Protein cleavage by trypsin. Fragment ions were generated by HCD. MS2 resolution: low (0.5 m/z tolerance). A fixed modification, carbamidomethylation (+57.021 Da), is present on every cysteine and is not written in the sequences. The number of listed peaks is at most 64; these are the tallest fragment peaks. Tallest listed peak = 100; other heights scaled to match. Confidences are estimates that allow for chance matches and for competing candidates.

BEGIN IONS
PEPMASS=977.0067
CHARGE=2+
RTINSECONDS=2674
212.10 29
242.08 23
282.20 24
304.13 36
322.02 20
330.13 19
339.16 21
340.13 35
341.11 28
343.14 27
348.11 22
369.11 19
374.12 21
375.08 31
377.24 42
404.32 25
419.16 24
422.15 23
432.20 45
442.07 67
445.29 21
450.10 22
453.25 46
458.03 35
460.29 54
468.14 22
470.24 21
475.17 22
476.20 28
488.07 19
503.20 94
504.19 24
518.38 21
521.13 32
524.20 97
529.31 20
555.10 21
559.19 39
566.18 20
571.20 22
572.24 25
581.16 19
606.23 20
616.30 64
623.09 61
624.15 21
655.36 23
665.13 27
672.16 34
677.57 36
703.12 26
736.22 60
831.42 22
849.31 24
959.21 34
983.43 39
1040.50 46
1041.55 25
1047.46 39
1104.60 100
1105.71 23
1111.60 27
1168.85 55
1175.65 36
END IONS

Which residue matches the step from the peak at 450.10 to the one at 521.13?
gap=71.03; residue=alanine (A); residue mass=71.04

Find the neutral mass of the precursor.
The expression (m/z − 1.00728) × 2 evaluates to 1951.999 Da.

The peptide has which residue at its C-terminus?
Lysine (K).

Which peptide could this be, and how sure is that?
* GAYGTALSGAGPTILVM(+15.99)TEK [99%]

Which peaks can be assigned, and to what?
y(3) (377.24); a(5) (422.15); b(5)-H2O (432.20); b(5) (450.10); b(6)-H2O (503.20); b(6)-H2O M+1 (504.19); b(6) (521.13); y(4) (524.20); a(7) or y(5)-NH3 (606.23); b(7)-H2O (616.30); y(5) (623.09); y(5) M+1 (624.15); y(6) (736.22); b(10) or y(7) (849.31); y(9) (1047.46); y(10) (1104.60); y(10) M+1 (1105.71); y(11) (1175.65)

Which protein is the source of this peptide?
Homoserine kinase (thrB, P04948), residues 248 to 267.

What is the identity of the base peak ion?
m/z 1104.60 is due to y(10), that is, the last 10 residues (GPTILVMTEK), charge 1+.

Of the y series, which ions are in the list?
y3, y4, y5, y6, y9, y10 and y11.

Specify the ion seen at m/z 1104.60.
At m/z 1104.60: y(10), corresponding to the last 10 residues (GPTILVMTEK), charge 1+.